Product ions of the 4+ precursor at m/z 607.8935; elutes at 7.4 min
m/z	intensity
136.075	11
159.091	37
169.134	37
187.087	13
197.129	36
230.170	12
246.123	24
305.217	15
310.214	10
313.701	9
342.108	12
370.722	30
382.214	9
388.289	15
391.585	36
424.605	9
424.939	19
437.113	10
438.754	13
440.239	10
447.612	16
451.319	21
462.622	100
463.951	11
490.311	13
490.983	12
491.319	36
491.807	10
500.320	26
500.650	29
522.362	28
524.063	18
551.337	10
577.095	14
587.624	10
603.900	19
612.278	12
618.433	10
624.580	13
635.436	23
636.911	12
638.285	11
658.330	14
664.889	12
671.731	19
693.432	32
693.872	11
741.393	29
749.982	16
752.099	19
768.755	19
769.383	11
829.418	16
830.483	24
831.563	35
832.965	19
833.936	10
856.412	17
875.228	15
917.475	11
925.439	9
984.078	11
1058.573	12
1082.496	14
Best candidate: (tmtpro)-AIHNK(tmtpro)VNIVPVIAK(tmtpro)
Probability correct: 99%
Could also be: none in contention
Modified residues: a TMTpro tag on the N-terminus, a TMTpro tag on K5 and a TMTpro tag on K14
Elemental formula: C94[13C]21H197N23[15N]6O26
Monoisotopic mass: 2427.5511 Da
Mass error: -2.6 ppm
Explained intensity: 35%
Bond coverage: 10 of 13
From protein: Septin-2 (SEPTIN2, Q15019)
Position in protein: 170-183
Protein's organism: Homo sapiens
Neutral mass: 2427.545 Da
Stretches of unproven order: A1-H3, P10-V11
Fragment annotation: 462.622 b7+++; 391.585 b5+++; 831.563 y5; 693.432 b7++; 370.722 b4++; 500.650 b8+++ M+1; 522.362 y2; 500.320 b8+++; 635.436 y3; 451.319 y1; 749.982 b8++; 305.217 whole tag; 310.214 internal IVP; 424.605 b6+++; 313.701 b3++

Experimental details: Sample from Homo sapiens. Conditions of this sample: run type: fraction series; material: spinal cord tissue; extract: high-pH reversed-phase peptide fraction; fraction: 54. Digestion enzyme: trypsin. Fragmentation was carried out by HCD, with Orbitrap Astral as the instrument.